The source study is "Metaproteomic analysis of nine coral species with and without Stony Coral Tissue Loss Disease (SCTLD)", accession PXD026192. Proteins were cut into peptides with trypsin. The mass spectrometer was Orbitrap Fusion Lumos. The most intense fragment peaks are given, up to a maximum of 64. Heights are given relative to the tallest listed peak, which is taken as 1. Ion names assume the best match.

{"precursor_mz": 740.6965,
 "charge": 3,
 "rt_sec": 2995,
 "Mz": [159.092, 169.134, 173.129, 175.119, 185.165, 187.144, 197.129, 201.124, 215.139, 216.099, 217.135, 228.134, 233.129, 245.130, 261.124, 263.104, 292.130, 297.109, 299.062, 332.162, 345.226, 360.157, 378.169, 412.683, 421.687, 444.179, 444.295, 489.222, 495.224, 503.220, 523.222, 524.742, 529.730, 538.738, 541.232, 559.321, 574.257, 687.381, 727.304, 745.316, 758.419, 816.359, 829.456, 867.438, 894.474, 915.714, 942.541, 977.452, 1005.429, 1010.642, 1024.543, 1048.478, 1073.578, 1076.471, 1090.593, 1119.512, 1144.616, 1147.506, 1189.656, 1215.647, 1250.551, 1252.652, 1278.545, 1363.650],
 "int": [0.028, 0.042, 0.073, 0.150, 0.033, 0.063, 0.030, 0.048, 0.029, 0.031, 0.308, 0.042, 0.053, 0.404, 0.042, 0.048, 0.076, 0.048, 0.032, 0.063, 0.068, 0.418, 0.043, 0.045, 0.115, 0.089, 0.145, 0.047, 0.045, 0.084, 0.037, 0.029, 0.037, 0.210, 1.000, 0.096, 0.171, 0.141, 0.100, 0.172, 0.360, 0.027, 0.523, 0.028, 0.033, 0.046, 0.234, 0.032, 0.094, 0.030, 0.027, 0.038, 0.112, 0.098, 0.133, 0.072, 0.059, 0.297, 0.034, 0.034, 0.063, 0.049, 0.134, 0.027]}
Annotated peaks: [(829.456, "y8"), (758.419, "y7"), (1147.506, "b11"), (942.541, "y9"), (538.738, "b10^2"), (745.316, "b7"), (574.257, "b11^2"), (175.119, "y1"), (444.295, "y4"), (687.381, "y6"), (1278.545, "b12"), (421.687, "b8^2"), (1073.578, "y10"), (727.304, "b7-H2O"), (1076.471, "b10"), (559.321, "y5"), (1005.429, "b9"), (503.220, "b9^2"), (1119.512, "a11"), (345.226, "y3"), (332.162, "internal-PYA"), (1250.551, "a12"), (1144.616, "y11"), (233.129, "internal-PY-CO"), (412.683, "b8-H2O^2"), (261.124, "internal-PY"), (1048.478, "a10"), (529.730, "b10-H2O^2"), (1215.647, "y12")]
Potential peptides:
#1 ADRDEASPYAAMLAAQDVAVR (confident, 99%)
Calculated monoisotopic mass: 2219.0641 Da; Explained intensity: 52%; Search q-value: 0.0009; Observed mass: 2219.068 Da; Order not fixed by the main ion series: A1-S7, A19-V20